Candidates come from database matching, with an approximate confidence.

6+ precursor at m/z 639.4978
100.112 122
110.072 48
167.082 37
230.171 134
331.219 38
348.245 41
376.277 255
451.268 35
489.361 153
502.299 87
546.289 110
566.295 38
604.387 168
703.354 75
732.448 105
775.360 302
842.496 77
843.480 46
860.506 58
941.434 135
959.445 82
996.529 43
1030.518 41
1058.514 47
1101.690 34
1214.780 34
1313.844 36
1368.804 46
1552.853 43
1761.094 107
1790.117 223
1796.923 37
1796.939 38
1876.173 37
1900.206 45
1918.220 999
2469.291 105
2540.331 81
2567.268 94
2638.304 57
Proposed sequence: [+229.1629]-AVK[+229.1629]RPNEDS[+79.9663]DEDEEK[+229.1629]GAVVPPVHDIYR
P(correct): 0.90
Mods: a TMT 6/10/11-plex tag on the N-terminus, a TMT 6/10/11-plex tag on K3, phosphorylation on S9 and a TMT 6/10/11-plex tag on K15; Elemental formula: C155[13C]12H267N41[15N]3O56P; Monoisotopic mass: 3830.9449 Da; Error: -0.5 ppm; Matched intensity: 23%; Cleavages seen: 8 of 26; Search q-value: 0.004; Protein: Cleavage stimulation factor subunit 3 (CSTF3, Q12996); Location: 683-709
Interpreted peaks: Imm-H (110.072) | whole tag (230.171) | y3 (451.268) | y4 (566.295) | y5 (703.354) | y22+++ (941.434) | y8 (996.529) | b8 (1368.804) | b10-H3PO4 (1552.853) | b12-H3PO4 (1796.923) | b16-H3PO4 (2469.291) | b17-H3PO4 (2540.331) | b16 (2567.268) | b17 (2638.304)

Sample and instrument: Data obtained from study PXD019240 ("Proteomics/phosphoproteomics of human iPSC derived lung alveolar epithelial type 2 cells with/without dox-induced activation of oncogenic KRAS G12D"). Species sampled: Homo sapiens. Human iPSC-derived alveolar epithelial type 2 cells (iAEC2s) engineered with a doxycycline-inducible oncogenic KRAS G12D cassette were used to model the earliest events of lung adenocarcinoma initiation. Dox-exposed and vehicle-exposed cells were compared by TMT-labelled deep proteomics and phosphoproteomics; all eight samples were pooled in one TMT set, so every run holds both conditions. Sample details: strain: iPSC line with NKX2-1 GFP and SFTPC tdTomato reporters; material: iPSC-derived alveolar epithelial type 2 cells; genotype: doxycycline-inducible KRAS G12D in AAVS1; extract: whole proteome; tmt mix: doxycycline vs vehicle. The protease used was trypsin. Note that the instrument was Q Exactive HF-X. Peaks come from MaxQuant's processed lists, in which most multiply charged fragments are given as 1+.